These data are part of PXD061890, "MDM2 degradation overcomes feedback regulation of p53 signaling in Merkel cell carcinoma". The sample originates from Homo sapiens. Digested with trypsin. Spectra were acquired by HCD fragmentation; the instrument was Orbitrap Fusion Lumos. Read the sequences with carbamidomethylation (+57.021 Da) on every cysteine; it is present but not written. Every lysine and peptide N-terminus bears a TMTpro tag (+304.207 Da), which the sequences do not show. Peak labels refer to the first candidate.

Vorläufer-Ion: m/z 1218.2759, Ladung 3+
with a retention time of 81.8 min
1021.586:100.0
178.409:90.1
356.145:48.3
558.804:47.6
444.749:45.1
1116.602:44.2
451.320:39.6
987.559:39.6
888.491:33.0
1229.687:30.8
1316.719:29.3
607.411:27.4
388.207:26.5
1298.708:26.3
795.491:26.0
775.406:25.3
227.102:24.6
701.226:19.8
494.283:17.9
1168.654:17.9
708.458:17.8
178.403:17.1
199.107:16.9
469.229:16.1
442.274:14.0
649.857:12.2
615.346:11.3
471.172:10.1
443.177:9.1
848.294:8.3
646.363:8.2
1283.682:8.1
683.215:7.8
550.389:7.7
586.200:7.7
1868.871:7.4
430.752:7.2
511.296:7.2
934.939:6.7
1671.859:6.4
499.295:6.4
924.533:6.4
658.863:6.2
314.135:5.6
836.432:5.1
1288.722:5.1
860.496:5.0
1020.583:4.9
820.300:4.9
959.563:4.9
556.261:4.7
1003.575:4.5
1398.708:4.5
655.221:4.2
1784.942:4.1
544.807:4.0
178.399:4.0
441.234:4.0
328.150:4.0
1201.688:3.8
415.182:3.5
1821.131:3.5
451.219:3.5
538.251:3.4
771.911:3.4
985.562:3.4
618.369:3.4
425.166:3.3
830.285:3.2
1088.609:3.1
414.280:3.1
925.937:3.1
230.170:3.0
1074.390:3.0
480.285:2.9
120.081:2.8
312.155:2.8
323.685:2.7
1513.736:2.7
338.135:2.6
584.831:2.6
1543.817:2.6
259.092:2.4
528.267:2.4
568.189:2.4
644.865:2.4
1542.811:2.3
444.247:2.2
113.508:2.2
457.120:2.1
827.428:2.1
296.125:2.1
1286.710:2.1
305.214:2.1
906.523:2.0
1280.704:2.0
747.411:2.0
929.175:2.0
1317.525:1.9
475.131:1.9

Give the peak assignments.
1021.586 = y7 | 356.145 = internal-PEE | 558.804 = b7++ | 444.749 = b5++ | 1116.602 = b7 | 451.320 = y1 | 987.559 = b6 | 888.491 = b5 | 1229.687 = b8 | 1316.719 = b9 | 607.411 = y3 | 388.207 = b4++ | 1298.708 = b9-H2O | 795.491 = y5 | 775.406 = b4 | 227.102 = internal-PE | 701.226 = internal-PEEDDD | 494.283 = b6++ | 1168.654 = y8 | 708.458 = y4 | 199.107 = internal-PE-CO | 469.229 = internal-PEEL | 442.274 = b1 | 649.857 = b9-H2O++ | 615.346 = b8++ | 471.172 = internal-PEED | 443.177 = internal-SPEE | 646.363 = b3 | 1283.682 = y9 | 550.389 = y2 | 586.200 = internal-PEEDD | 1868.871 = y14 | 511.296 = y7++ | 934.939 = y14++ | 1671.859 = b12 | 499.295 = b2 | 924.533 = y6 | 658.863 = b9++ | 314.135 = internal-SPE | 836.432 = b12++ | 1288.722 = a9 | 860.496 = a5 | 959.563 = a6 | 1003.575 = y7-H2O | 1398.708 = y10 | 1784.942 = b13 | 1201.688 = a8 | 415.182 = internal-PEST | 771.911 = b11++ | 618.369 = a3 | 1088.609 = a7 | 414.280 = a1 | 925.937 = y14-H2O++ | 120.081 = immonium F | 323.685 = b3++ | 1513.736 = y11 | 338.135 = internal-PEE-H2O | 584.831 = y8++ | 1543.817 = b11 isotope | 259.092 = internal-EE | 1542.811 = b11 | 827.428 = b12-H2O++ | 296.125 = internal-SPE-H2O | 305.214 = tag ion | 906.523 = y6-H2O | 747.411 = a4 | 475.131 = internal-EDDD

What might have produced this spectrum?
{"HGFELVELSPEELPEEDDDFPESTGVK": "secure"}

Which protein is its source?
Alpha- and gamma-adaptin-binding protein p34 (AAGAB, Q6PD74), residues 134 to 160.

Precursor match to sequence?
Theoretical m/z = 1218.2728, thus error = +2.6 ppm.

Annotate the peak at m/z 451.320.
m/z 451.320 is due to y1, that is, the last residue (K), charge 1+.

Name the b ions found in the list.
b1, b2, b3, b4, b5, b6, b7, b8, b9, b11, b12 and b13.